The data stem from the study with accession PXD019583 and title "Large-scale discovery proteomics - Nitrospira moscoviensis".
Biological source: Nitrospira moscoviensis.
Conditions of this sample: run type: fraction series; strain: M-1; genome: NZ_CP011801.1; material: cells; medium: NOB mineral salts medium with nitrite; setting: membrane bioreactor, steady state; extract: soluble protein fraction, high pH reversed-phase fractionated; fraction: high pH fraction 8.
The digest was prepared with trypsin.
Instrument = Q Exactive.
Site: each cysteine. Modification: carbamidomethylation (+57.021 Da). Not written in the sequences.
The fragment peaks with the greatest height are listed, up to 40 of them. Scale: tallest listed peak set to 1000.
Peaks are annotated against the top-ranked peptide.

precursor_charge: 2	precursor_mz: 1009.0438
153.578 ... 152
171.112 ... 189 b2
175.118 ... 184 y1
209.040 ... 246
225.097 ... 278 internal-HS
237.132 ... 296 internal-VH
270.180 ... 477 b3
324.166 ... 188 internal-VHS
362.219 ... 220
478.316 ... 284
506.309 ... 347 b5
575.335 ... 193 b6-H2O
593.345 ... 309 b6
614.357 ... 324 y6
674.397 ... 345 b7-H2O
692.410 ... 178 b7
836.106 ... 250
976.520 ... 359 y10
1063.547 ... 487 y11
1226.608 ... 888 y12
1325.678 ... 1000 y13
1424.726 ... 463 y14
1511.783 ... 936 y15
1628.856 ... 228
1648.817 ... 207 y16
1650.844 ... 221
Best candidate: IGVVHSVVYSGFSAPALASR
Certainty: 99%
PTMs: none | Molecular formula: C92H145N25O26 | Calculated monoisotopic mass: 2016.0793 Da | Precursor error: -3.1 ppm | Share of listed intensity explained: 83% | Backbone bonds with an ion: 11 of 19 | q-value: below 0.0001 | From protein: Acetate--CoA ligase (acsA, A0A0K2GF43) | Position in protein: 157-176 | Order not fixed by the main ion series: I1-G2, G11-A14, P15-S19